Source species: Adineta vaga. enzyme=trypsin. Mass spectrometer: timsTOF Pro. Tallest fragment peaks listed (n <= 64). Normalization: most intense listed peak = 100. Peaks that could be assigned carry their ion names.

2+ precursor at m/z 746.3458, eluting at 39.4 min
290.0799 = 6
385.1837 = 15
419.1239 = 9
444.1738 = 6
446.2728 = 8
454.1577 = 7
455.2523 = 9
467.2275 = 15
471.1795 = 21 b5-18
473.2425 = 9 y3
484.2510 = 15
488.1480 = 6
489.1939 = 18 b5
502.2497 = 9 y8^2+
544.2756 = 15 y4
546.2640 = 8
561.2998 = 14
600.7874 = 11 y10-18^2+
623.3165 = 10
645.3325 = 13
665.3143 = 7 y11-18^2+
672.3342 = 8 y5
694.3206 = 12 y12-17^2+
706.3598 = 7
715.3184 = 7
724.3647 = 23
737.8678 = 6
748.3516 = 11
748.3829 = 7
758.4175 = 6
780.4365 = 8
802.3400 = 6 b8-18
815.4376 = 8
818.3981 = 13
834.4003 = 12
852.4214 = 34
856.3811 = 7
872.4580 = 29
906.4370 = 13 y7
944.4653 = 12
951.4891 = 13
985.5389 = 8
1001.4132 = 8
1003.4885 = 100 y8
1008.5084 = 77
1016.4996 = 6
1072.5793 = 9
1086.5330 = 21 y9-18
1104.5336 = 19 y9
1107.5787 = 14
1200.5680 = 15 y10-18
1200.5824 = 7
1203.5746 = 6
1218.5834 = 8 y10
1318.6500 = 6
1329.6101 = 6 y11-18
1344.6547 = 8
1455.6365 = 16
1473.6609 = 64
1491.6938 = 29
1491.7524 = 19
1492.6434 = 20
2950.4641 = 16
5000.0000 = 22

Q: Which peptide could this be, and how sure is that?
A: SGENTPSFQAYYK
Est. probability: 99%
Apparently also in the isolation window: C(+57.02)EESLGGLVNEQR/2 at m/z 745.85, with 290.08 b2, 419.12 b3, 546.26 y4, 645.33 y5, 758.42 y6, 815.44 y7, 872.46 y8, 985.54 y9, 1072.58 y10